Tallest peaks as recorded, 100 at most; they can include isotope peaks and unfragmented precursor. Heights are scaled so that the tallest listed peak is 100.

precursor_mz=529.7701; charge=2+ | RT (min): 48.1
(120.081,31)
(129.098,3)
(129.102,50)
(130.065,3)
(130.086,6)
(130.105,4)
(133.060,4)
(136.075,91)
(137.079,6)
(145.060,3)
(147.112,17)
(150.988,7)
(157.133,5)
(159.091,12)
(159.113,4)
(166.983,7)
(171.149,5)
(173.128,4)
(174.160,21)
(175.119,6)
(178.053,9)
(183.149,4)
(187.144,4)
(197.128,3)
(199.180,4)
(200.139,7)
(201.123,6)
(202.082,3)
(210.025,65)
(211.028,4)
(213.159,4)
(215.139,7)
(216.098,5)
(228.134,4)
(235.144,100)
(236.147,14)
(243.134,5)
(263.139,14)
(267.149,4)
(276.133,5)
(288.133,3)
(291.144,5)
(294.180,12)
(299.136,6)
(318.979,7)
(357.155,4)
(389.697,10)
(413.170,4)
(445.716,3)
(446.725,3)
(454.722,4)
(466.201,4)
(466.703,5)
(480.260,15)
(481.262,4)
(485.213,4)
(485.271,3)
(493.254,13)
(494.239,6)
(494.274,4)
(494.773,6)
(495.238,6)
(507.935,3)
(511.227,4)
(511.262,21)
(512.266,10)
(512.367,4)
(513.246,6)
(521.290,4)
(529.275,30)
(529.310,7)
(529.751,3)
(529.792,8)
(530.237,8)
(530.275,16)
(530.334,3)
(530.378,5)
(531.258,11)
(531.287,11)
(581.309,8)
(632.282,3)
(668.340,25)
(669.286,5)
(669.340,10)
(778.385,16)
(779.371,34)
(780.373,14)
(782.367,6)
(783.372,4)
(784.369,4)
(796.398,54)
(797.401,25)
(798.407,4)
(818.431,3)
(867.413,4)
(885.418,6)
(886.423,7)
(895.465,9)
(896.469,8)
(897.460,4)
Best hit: YVQSTWFK (confidence 0.99)
PTMs: none
Chemical formula: C52H71N11O13
Monoisotopic mass: 1057.5233 Da
Precursor mass error: +2.2 ppm
Protein match: Protein ROT1 (ROT1, Q5ABP8)
Location: 140-147
Taxon: Candida albicans
Measured neutral mass: 1057.526 Da
Order taken from the database: none
Peak assignments: 120.081 is imm. F | 129.102 is y1-H2O | 130.086 is y1-NH3 | 130.105 is y1-H2O isotope | 136.075 is imm. Y | 137.079 is imm. Y isotope | 147.112 is y1 | 159.091 is imm. W | 200.139 is internal VQ-CO | 216.098 is internal QS | 228.134 is internal VQ | 235.144 is a2 | 236.147 is a2 isotope | 263.139 is b2 | 288.133 is internal TW | 294.180 is y2 | 389.697 is y6-H2O 2+ | 480.260 is y3 | 481.262 is y3 isotope | 581.309 is y4 | 668.340 is y5 | 669.340 is y5 isotope | 778.385 is y6-H2O | 779.371 is y6-NH3 | 780.373 is y6-NH3 isotope | 796.398 is y6 | 797.401 is y6 isotope | 798.407 is y6 2nd isotope | 895.465 is y7 | 896.469 is y7 isotope

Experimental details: The sample is from Candida albicans. Biofilm EVs (20 µg protein) lysed in SDS with sonication, TCA precipitated, SP3 bead cleanup, DTT/IAA, Trypsin/Lys-C digestion; nanoLC (PepMap C18) coupled to Q Exactive, data-dependent MS/MS, Mascot search against Swiss-Prot Fungi. Experimental condition: strain: SC5314; material: biofilm-derived extracellular vesicles; medium: RPMI 1640 with HEPES; time: 48 h biofilm growth. enzyme=trypsin. These spectra were measured on Q Exactive HF.